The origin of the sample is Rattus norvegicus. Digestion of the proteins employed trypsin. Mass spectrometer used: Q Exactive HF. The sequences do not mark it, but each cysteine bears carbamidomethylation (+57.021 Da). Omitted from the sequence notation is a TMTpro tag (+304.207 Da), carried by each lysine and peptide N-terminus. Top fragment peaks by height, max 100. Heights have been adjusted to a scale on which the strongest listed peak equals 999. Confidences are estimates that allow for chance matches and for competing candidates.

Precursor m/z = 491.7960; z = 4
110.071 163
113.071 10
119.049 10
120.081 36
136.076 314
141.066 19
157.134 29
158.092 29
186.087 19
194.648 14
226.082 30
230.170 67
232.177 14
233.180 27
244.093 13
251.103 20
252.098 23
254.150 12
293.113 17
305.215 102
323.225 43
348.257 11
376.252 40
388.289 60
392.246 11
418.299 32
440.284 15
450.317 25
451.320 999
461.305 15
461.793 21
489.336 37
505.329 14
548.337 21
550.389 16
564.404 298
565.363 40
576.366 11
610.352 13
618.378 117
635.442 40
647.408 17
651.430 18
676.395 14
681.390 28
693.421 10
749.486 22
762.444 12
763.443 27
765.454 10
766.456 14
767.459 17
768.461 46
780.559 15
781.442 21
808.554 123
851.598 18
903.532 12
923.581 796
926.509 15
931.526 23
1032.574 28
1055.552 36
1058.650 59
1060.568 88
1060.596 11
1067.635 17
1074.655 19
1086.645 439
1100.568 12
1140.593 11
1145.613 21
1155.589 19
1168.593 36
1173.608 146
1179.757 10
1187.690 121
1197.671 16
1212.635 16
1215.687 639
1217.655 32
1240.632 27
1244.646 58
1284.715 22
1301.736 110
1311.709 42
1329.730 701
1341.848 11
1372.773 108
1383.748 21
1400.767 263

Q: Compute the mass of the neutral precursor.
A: From (m/z − 1.00728) × 4 we get 1963.155 Da.

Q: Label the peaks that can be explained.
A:
451.320 y1
923.581 b3
1329.730 b6
1215.687 b5
1086.645 b4
136.076 immonium Y
564.404 y2
1400.767 b7
808.554 b2
1187.690 a5
1301.736 a6
1372.773 a7
305.215 cleaved tag
1058.650 a4
1311.709 b6-18
635.442 y3
376.252 b1
226.082 int. EN-18
158.092 int. NA-28
749.486 y4
548.337 int. KD
1383.748 b7-17
186.087 int. NA
293.113 int. YE
1197.671 b5-18
780.559 a2
244.093 int. EN
348.257 a1

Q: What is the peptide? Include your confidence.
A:
#1 AKDYENAIK (99%)

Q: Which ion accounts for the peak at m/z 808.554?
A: m/z 808.554: b2, the first 2 residues (AK), charge 1+.